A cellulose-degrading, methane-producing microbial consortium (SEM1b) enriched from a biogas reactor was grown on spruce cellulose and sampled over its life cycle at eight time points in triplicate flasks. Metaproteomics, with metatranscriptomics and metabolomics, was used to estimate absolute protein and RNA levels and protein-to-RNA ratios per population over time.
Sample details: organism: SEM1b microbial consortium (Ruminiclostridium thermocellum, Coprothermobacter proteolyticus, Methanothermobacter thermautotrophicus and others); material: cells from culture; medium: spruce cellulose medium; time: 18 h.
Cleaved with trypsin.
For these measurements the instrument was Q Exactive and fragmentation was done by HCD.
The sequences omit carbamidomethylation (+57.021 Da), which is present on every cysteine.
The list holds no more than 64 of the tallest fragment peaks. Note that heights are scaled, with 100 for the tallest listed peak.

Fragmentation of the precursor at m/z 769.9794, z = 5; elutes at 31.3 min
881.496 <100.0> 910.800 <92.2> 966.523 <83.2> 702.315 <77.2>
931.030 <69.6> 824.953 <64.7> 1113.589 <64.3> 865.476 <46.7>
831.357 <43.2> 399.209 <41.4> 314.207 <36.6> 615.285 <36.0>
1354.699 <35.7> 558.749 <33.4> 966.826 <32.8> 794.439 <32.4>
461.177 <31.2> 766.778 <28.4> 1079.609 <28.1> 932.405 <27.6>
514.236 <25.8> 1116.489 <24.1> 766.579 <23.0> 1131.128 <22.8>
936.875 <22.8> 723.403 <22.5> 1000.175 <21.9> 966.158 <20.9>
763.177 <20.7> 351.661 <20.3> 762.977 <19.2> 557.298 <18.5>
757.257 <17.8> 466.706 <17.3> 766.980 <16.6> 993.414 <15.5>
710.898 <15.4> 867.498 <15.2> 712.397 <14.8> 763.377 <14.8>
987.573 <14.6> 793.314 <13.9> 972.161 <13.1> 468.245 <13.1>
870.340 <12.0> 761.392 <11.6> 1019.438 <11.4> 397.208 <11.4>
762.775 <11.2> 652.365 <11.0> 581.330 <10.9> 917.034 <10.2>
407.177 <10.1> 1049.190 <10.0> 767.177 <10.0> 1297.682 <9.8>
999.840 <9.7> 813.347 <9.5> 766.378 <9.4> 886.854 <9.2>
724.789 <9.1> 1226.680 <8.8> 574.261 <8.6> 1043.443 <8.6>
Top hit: RIPEILANLREDDLLVITADHGCDPSTESTDHSR (highly likely)
Modifications: only the fixed ones | Elemental formula: C160H261N49O59S | Monoisotopic mass: 3844.8650 Da | Organism: Acetivibrio thermocellus
What each peak is: 314.207: int(VIT), 351.661: y6(2+), 399.209: y3, 407.177: y7-18(2+), 466.706: y8(2+), 514.236: y4, 558.749: y10(2+), 615.285: y5, 702.315: y6, 710.898: b12(2+), 724.789: y13(2+), 766.378: p-18(5+), 766.579: p-17(5+), 766.778: p-17(5+)+i, 766.980: p-17(5+)+2i, 767.177: p-17(5+)+3i, 793.314: y14(2+), 813.347: y7-18, 824.953: b14(2+), 831.357: y7, 881.496: b15(2+), 910.800: b24(3+), 931.030: b16(2+), 932.405: y8, 936.875: y17(2+), 972.161: b26(3+), 987.573: b17(2+), 993.414: y18(2+), 1019.438: y9, 1116.489: y10, 1131.128: b20(2+)